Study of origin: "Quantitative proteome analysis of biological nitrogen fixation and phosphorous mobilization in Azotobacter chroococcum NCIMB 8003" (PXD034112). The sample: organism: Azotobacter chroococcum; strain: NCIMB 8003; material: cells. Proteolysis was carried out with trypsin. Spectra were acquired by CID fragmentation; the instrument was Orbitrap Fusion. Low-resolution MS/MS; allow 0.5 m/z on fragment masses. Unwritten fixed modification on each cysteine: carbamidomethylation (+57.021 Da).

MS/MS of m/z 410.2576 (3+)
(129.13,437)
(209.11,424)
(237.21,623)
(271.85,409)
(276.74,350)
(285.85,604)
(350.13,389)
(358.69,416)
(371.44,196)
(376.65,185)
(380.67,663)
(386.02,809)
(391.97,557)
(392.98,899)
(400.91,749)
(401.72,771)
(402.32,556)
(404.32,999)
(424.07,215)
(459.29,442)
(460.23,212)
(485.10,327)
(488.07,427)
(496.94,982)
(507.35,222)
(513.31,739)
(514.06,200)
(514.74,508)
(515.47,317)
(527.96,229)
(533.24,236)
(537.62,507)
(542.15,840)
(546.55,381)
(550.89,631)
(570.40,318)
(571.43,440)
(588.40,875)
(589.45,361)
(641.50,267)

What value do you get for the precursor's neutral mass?
The m/z less the proton mass (1.00728), all multiplied by 3, is 1227.751 Da.

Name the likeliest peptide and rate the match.
HVIYKEAKIK
Estimated probability: 0.99

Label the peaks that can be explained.
129.13 is y1-H2O, 209.11 is a2, 237.21 is b2, 350.13 is b3, 358.69 is y6^2+, 376.65 is b6-H2O^2+, 386.02 is b6^2+, 404.32 is parent-H2O^3+, 459.29 is y4, 496.94 is y8^2+, 513.31 is b4, 533.24 is b9-H2O^2+ or b9-NH3^2+, 542.15 is b9^2+, 546.55 is y9^2+, 588.40 is y5, 589.45 is y5 13C, 641.50 is b5